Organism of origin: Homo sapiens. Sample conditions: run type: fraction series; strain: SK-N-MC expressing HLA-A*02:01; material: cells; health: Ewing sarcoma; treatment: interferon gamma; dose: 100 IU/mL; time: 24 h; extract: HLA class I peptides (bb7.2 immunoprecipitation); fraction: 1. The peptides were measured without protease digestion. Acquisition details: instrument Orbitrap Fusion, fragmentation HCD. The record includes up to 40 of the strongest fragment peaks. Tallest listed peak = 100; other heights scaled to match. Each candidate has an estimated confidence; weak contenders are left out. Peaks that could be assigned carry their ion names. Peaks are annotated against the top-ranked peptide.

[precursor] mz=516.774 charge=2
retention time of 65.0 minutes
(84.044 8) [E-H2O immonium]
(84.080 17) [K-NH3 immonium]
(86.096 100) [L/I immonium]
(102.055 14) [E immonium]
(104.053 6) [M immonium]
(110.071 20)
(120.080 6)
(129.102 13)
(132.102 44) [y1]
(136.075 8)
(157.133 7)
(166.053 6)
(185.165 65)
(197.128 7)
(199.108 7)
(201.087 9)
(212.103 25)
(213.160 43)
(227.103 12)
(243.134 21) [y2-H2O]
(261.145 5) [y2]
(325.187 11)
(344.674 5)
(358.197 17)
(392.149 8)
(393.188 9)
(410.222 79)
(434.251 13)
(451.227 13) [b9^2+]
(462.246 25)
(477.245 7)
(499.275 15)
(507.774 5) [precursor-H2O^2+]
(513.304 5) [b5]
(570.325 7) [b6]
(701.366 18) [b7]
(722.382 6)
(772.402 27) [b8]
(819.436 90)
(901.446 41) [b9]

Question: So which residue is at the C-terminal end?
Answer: Leucine or isoleucine (L/I)

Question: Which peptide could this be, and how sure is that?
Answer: KLGDVGMAEL, probability 0.99